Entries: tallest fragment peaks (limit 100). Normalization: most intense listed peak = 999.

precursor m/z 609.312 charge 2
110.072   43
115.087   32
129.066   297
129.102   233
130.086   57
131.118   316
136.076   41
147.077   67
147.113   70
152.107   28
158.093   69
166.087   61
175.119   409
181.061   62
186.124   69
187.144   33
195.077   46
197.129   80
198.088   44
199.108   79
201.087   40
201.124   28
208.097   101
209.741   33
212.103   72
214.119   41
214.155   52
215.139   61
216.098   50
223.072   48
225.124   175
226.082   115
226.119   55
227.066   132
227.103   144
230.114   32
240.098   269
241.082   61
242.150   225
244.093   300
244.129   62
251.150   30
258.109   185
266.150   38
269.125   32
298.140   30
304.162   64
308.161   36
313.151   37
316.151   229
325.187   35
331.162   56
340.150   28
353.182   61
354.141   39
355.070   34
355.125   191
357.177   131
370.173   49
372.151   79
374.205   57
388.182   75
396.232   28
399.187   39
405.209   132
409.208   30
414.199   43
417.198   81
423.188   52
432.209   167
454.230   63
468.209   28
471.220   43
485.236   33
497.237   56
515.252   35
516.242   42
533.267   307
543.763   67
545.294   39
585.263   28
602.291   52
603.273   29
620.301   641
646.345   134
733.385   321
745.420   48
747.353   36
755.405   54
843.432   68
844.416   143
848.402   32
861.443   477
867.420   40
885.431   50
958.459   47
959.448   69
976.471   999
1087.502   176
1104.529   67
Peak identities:
  175.119 y(1)
  304.162 y(2)
  405.209 y(3)
  533.267 y(4)
  620.301 y(5)
  733.385 y(6)
  861.443 y(7)
  976.471 y(8)
  1104.529 y(9)
  242.150 b(2)
  357.177 b(3)
  485.236 b(4)
  158.093 y(1)-NH3
  388.182 y(3)-NH3
  515.252 y(4)-H2O
  516.242 y(4)-NH3
  602.291 y(5)-H2O
  603.273 y(5)-NH3
  843.432 y(7)-H2O
  844.416 y(7)-NH3
  958.459 y(8)-H2O
  959.448 y(8)-NH3
  1087.502 y(9)-NH3
  543.763 y(9)-H2O²⁺
  225.124 b(2)-NH3
  340.150 b(3)-NH3
  468.209 b(4)-NH3
  214.155 a(2)
  198.088 internal-SQ-H2O
  201.124 internal-LS
  212.103 internal-QT-H2O
  216.098 internal-SQ
  230.114 internal-QT
  244.093 internal-QD
  372.151 internal-QDQ
Sequence: IQDQLSQTER, firm
Theoretical neutral mass: 1216.6048 Da
Bond coverage: 9 of 9
Protein: Zinc transporter ZIP4 (Slc39a4, Q78IQ7)
Position in protein: 327-336
Organism: Mus musculus
Neutral mass: 1216.609 Da
Stretches of unproven order: none

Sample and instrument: The sample comes from Mus musculus. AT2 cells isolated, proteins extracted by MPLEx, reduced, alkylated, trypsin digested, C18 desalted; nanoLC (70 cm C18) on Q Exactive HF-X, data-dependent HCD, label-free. Experimental condition: strain: C57BL/6J; material: isolated lung alveolar type 2 cells; genotype: wild type (WT/CreERT). The peptides result from digestion with trypsin. These are HCD spectra.